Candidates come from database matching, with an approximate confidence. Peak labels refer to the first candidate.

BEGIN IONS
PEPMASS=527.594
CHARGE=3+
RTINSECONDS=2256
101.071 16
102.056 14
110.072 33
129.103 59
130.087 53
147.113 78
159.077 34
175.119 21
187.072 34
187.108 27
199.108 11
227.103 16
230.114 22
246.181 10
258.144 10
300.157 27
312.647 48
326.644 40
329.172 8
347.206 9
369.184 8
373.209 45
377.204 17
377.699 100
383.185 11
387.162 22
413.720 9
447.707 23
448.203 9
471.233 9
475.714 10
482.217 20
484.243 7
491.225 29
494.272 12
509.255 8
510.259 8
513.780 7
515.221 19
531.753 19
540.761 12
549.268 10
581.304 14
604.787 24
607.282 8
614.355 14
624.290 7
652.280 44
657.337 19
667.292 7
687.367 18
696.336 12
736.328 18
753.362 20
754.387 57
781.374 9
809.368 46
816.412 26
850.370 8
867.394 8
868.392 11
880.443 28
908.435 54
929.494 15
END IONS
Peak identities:
immonium Q: 101.071
immonium E: 102.056
immonium H: 110.072
y1-H2O: 129.103
y1-NH3: 130.087
y1: 147.113
y3^2: 187.108
y2-H2O: 258.144
b5^2: 326.644
y3: 373.209
b6^2: 383.185
b3: 387.162
b7^2: 447.707
b8-H2O^2: 482.217
y4-NH3: 484.243
b8^2: 491.225
b4: 515.221
b9-H2O^2: 531.753
b9^2: 540.761
b10^2: 604.787
b5: 652.280
y6: 687.367
y7: 816.412
y8: 929.494
Peptide: DRDQHLESVQPEK
P(correct): 99%
Close rivals: nothing close
Formula: C65H105N21O25
Share of listed intensity explained: 46%
Bond coverage: 9 of 12
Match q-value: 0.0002
Protein: Histone-lysine N-methyltransferase (KMT2A, A0A8V0ZWT3)
Precursor neutral mass: 1579.760 Da
Order not fixed by the main ion series: D1-D3, P11-E12

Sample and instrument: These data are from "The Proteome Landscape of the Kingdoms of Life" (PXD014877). Experimental condition: organism: Gallus gallus; fraction: high-pH fraction 7. The protein sample was treated with trypsin for digestion. The mass spectrometer used was Q Exactive, with HCD as the fragmentation method.